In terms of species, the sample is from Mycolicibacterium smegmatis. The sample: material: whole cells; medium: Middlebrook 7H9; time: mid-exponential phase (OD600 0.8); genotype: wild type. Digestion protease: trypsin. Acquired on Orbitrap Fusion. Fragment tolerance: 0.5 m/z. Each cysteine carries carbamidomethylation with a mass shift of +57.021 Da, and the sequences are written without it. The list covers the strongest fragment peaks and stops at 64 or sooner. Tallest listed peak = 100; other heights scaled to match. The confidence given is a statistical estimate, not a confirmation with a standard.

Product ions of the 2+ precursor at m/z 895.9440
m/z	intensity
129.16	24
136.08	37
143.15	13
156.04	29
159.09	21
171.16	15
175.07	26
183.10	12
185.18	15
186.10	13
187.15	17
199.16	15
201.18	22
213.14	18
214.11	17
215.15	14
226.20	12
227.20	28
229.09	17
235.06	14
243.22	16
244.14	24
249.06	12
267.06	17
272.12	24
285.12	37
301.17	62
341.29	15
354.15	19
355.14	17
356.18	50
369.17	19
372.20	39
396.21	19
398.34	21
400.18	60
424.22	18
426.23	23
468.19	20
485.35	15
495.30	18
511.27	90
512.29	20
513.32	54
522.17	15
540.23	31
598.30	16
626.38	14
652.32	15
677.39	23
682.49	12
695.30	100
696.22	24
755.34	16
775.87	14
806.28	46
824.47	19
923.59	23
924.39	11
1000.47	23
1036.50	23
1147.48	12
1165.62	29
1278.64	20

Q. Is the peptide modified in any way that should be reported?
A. No reportable modification.

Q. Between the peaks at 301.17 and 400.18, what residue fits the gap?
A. Observed 99.01, residue mass 99.07, matched to valine (V).

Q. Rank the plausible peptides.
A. DAGGVLIELVEPSPEEH (confident)

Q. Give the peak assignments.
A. 156.04 (y1) | 159.09 (a2) | 187.15 (b2) | 226.20 (b3-H2O) | 244.14 (b3) | 285.12 (y2) | 301.17 (b4) | 372.20 (a5) | 396.21 (y3-H2O) | 400.18 (b5) | 485.35 (a6) | 495.30 (b6-H2O) | 511.27 (y4) | 512.29 (y4 isotope) | 513.32 (b6) | 598.30 (y5) | 626.38 (b7) | 695.30 (y6) | 696.22 (y6 isotope) | 755.34 (b8) | 824.47 (y7) | 923.59 (y8) | 1036.50 (y9) | 1165.62 (y10) | 1278.64 (y11)

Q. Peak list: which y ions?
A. y1, y2, y4, y5, y6, y7, y8, y9, y10 and y11.

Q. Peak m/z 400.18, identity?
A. The peak at m/z 400.18 comes from b5, that is, the first 5 residues (DAGGV), charge 1+.